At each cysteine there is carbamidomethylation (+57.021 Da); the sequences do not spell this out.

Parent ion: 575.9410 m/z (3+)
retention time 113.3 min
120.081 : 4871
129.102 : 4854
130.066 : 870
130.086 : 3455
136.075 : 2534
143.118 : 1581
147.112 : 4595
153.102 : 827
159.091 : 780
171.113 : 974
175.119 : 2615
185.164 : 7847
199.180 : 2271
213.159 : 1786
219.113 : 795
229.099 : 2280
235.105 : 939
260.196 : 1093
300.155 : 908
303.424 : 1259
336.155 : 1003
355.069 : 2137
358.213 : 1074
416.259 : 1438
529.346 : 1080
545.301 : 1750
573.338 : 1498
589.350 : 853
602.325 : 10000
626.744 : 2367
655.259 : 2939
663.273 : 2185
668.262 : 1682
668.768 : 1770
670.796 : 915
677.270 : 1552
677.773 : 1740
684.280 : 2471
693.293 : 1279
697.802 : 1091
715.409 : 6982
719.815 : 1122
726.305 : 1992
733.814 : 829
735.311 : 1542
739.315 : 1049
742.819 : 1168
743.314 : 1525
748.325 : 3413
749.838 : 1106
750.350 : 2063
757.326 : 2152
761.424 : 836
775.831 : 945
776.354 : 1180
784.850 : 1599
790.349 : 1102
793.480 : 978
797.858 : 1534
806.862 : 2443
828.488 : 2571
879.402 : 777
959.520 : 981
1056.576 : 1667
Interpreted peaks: 147.11 = y1 +K; 260.20 = y2 +L; 589.35 = y5 +DTI; 757.33 = y12^2; 806.86 = y13^2 +V; 213.16 = b2 +LV; 129.10 = y1-18; 130.09 = y1-17; 748.33 = y12-18^2; 797.86 = y13-18^2; 185.16 = a2; 120.08 = F immonium; 136.08 = Y immonium
Proposed sequence: LVENFTTMYDTILK, carrying a calcium ion in place of two protons (+37.947 Da) at an undetermined site [0.40]
Precursor neutral mass: 1724.801 Da

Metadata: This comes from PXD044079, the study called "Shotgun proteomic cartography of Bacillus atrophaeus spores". The sample material stems from Bacillus atrophaeus ATCC 9372. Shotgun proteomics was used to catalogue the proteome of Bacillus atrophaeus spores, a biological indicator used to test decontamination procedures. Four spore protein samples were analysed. Proteins were digested with trypsin. Run on Q Exactive HF.